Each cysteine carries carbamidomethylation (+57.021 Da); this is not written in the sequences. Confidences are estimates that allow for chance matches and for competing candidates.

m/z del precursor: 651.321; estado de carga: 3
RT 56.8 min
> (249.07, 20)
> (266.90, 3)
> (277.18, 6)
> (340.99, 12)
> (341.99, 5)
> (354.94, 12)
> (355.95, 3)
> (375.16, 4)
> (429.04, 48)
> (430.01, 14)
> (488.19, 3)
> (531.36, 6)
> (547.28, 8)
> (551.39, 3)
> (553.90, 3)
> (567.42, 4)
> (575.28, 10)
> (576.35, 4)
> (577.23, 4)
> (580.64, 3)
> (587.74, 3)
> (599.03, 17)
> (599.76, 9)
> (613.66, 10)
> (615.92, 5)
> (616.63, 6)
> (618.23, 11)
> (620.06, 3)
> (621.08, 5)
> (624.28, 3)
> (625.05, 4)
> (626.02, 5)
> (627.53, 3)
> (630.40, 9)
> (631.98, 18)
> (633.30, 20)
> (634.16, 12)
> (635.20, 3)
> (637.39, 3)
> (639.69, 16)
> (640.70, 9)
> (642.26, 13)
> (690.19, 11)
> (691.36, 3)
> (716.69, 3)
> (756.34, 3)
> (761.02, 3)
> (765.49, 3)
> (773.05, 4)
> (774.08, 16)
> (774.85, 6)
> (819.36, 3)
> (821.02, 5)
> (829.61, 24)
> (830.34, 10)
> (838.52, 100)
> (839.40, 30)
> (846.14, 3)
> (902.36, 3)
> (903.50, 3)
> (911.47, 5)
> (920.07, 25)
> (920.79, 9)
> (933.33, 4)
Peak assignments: 249.07: a2, 277.18: b2, 375.16: y3, 488.19: y4, 531.36: y9²⁺, 567.42: b9²⁺, 575.28: y5, 576.35: y5+i, 613.66: y15³⁺, 631.98: b10²⁺, 633.30: b5, 690.19: y6, 691.36: y6+i, 774.08: y13²⁺, 819.36: y7, 838.52: y14²⁺, 920.07: y15²⁺, 933.33: y8
First choice: LYENLEEKNEDSIIDK - 99%
Modifications: none; Elemental formula: C84H134N20O33; Monoisotopic mass: 1950.9422 Da; Backbone bonds with an ion: 11 of 15

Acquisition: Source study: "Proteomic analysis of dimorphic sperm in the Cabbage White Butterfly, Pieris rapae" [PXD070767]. organism=Pieris rapae rapae. The sample: health: wild-caught adult male. For digestion, trypsin was used. Which instrument and fragmentation? Orbitrap Fusion Lumos and CID. Low-resolution MS/MS; allow 0.5 m/z on fragment masses.